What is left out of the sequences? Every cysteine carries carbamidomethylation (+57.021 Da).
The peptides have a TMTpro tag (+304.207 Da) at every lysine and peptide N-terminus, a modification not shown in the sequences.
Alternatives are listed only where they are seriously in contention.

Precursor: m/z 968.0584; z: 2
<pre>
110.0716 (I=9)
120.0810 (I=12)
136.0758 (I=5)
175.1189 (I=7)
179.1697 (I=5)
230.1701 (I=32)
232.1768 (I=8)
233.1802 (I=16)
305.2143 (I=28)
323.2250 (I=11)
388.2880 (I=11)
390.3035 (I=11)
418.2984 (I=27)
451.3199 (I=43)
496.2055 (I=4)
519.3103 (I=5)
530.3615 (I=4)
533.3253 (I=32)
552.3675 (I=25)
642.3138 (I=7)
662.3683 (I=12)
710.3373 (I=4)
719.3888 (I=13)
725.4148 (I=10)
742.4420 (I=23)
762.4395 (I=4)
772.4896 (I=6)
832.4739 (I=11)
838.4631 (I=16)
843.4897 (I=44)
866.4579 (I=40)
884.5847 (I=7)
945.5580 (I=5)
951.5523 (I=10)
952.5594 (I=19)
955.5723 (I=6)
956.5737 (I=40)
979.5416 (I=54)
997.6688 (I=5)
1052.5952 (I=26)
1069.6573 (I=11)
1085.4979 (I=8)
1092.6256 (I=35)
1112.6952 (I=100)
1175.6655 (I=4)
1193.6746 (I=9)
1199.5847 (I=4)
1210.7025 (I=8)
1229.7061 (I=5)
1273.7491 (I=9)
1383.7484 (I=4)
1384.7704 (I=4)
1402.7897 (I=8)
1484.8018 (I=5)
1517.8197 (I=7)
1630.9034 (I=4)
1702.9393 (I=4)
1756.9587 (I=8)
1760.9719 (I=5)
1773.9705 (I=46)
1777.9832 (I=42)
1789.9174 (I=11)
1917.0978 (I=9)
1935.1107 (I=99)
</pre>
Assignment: LDEGFLITW(+3.99)TK - 0.90
Mass error: +0.6 ppm
From protein: hexokinase (HK1, A0A9F2KVR1)
Location: 163-173
Taxon: Python bivittatus
Neutral mass: 1934.102 Da
Peak identities: Imm-F at 120.0810 | tag ion at 305.2143 | a1+ at 390.3035 | b1+ at 418.2984 | y1+ at 451.3199 | b2+ at 533.3253 | y2+ at 552.3675 | b3+ at 662.3683 | b4+ at 719.3888 | y3-NH3+ at 725.4148 | y3+ at 742.4420 | a5+ at 838.4631 | y4+ at 843.4897 | b5+ at 866.4579 | a6+ at 951.5523 | y5+ at 956.5737 | b6+ at 979.5416 | y6+ at 1069.6573 | b7+ at 1092.6256 | b8-H2O+ at 1175.6655 | b8+ at 1193.6746 | y8+ at 1273.7491 | b9+ at 1383.7484 | y9-H2O+ at 1384.7704 | y9+ at 1402.7897 | b10+ at 1484.8018 | y10+ at 1517.8197 | parent+ at 1935.1107

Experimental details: The specimen is from Python bivittatus. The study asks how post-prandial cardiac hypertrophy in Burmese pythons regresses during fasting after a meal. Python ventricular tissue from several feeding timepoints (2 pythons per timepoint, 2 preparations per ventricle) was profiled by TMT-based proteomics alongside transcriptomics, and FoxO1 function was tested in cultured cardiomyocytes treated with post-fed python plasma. Sample conditions: material: heart ventricle tissue; mixed: pooled feeding timepoints (TMT multiplex). Digestion enzyme: trypsin. Instrument: Q Exactive HF-X. Fragment m/z values are singly charged equivalents where a charge could be assigned, and as recorded otherwise.